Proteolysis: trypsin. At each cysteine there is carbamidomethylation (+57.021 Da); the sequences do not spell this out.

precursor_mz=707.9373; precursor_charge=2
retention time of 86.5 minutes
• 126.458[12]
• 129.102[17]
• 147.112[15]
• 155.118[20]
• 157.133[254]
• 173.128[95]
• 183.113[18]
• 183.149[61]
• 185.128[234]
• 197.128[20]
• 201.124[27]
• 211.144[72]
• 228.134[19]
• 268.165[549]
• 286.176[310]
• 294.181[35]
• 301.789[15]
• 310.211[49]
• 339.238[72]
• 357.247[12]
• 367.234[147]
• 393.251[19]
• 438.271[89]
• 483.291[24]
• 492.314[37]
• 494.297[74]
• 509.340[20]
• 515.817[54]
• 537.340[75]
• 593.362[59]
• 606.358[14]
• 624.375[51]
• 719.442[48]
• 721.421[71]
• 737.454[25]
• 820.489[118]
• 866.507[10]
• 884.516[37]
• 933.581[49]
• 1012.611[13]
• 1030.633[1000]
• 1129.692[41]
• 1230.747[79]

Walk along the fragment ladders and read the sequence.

Taking the precursor at m/z 707.9373 with its charge of 2+, we get a neutral mass of 1413.860 Da.

y ions in order from the C-terminus, measured from water plus a proton (19.018):
y1 147.112: +128.094 = K
y2 294.181: +147.069 = F
y4 494.297: +200.116 = perhaps L/I + S, or T + V (order unknown)
y5 593.362: +99.065 = V
y6 721.421: +128.059 = Q
y7 820.489: +99.068 = V
y8 933.581: +113.092 = L/I
y9 1030.633: +97.052 = P
y10 1129.692: +99.059 = V
y11 1230.747: +101.055 = T
Difference between MH+ and the last y ion: 184.12 = perhaps A + L/I (order unknown)

The b series is read from the N-terminus and starts from a proton (1.007):
b2 185.128: +184.121 = perhaps A + L/I (order unknown)
b3 286.176: +101.048 = T

So far the sequence reads [184.121 Da]TVPLVQV[200.116 Da]FK, with masses in place of the unread parts. L = Leu or Ile.

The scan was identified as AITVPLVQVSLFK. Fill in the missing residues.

AI accounts for the 184.121 gap (calc. 184.121).
SL accounts for the 200.116 gap (calc. 200.116).
Peptide mass: 1413.860 Da (calculated).

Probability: 0.99
Assignments: 147.11: y1; 294.18: y2; 494.30: y4; 593.36: y5; 721.42: y6; 820.49: y7; 933.58: y8; 1030.63: y9; 515.82: y9^2+; 1129.69: y10; 1230.75: y11; 185.13: b2; 286.18: b3; 129.10: y1-H2O; 1012.61: y9-H2O; 268.17: b3-H2O; 367.23: b4-H2O; 157.13: a2; 173.13: TV-CO internal; 183.11: TV-H2O internal; 183.15: PL-CO internal; 197.13: VP internal; 201.12: TV internal; 211.14: PL internal; 228.13: VQ internal; 310.21: VPL internal; 438.27: PLVQ internal; 537.34: PLVQV internal; 624.38: PLVQVS internal